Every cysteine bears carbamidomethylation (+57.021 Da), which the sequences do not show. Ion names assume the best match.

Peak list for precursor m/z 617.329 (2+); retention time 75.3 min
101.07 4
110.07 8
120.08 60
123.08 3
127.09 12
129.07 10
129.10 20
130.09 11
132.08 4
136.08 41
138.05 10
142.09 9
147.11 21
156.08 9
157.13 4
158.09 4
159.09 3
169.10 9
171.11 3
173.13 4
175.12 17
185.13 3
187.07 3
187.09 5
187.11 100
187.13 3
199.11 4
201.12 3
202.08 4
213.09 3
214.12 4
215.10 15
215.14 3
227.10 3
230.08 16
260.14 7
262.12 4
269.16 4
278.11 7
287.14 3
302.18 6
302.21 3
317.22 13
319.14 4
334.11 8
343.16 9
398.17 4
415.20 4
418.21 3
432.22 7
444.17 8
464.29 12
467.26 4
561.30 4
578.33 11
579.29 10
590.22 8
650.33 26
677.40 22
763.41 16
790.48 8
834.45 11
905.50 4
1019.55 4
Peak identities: 147.11 [y1] | 317.22 [y3] | 464.29 [y4] | 578.33 [y5] | 677.40 [y6] | 790.48 [y7] | 905.50 [y8] | 1019.55 [y9] | 215.10 [b2] | 444.17 [b4] | 129.10 [y1-H2O] | 130.09 [y1-NH3] | 561.30 [y5-NH3] | 187.11 [a2] | 171.11 [int(GI)] | 202.08 [int(ND-CO)] | 214.12 [int(VN)] | 230.08 [int(ND)] | 262.12 [int(NF)] | 319.14 [int(NFG)] | 343.16 [int(NDI)] | 418.21 [int(VNFG)] | 120.08 [Imm-F]
Leading candidate: DVNDIVNFGIK
Assignment confidence: almost certain
Theoretical neutral mass: 1232.6401 Da; Explained intensity: 54%; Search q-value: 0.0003; Protein match: Pyruvate kinase (PK4, Q2TSW7); Protein positions: 209-219; Stretches of unproven order: D1-V2, G9-I10

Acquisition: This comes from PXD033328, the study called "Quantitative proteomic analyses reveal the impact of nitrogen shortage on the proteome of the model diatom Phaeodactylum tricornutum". Taxon: Phaeodactylum tricornutum. The study provides a reference proteome of the model diatom Phaeodactylum tricornutum under nitrogen shortage. Cells were grown for 7 days in triplicate flasks in nitrogen-rich (10N10P) or nitrate-free (00N10P) artificial seawater medium, and proteomes were compared by label-free quantitative proteomics. Sample details: strain: Pt1 CCMP2561; material: cells; time: 7 days. The protein sample was treated with trypsin for digestion. Instrument = Q Exactive HF; fragmentation = HCD.